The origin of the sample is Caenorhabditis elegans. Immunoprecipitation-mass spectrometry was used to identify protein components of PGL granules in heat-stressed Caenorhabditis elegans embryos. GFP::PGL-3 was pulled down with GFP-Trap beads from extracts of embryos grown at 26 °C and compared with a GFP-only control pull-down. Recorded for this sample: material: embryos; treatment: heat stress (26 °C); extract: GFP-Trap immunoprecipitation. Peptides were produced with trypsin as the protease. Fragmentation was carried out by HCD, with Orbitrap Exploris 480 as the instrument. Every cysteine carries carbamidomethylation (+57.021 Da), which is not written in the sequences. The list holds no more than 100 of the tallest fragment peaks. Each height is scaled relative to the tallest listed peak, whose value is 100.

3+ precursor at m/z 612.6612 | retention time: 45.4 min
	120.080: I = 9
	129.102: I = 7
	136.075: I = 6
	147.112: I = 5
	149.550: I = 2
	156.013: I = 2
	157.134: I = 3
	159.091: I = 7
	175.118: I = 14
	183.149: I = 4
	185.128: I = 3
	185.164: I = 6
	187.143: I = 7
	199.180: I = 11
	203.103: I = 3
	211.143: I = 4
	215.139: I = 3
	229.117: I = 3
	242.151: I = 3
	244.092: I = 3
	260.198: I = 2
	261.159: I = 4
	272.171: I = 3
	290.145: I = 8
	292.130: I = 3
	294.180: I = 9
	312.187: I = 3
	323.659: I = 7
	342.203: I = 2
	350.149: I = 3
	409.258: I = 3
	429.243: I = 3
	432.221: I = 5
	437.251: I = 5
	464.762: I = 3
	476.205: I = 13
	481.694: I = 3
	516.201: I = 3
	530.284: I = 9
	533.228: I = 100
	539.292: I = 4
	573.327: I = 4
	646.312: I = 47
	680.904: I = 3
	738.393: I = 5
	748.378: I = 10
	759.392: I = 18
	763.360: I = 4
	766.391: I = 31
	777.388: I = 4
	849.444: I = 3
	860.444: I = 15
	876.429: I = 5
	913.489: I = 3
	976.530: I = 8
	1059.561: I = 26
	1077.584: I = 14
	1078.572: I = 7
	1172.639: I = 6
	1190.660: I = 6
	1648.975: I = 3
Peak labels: [(175.118, "y1"), (183.149, "internal PL-28"), (185.164, "a2"), (187.143, "internal LT-28"), (211.143, "internal PL"), (215.139, "internal LT"), (244.092, "internal GGE"), (290.145, "y2"), (323.659, "y6^2"), (432.221, "b8^2"), (437.251, "b4"), (476.205, "y4"), (516.201, "y5-17"), (530.284, "b10-18^2"), (533.228, "y5"), (539.292, "b10^2"), (646.312, "y6"), (738.393, "a7"), (748.378, "b7-18"), (759.392, "y7"), (766.391, "b7"), (860.444, "y8"), (976.530, "b9"), (1059.561, "b10-18"), (1077.584, "b10"), (1172.639, "b11-18"), (1190.660, "b11")]
Peptide call: IVSHPTMPLTLIGGEDR 0.99
Modified residues: none | Intensity explained: 73% | Bond coverage: 10 of 16 | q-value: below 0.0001 | Protein's organism: Caenorhabditis elegans | Residues the ladder does not order: I1-H4, P5-M7, G14-E15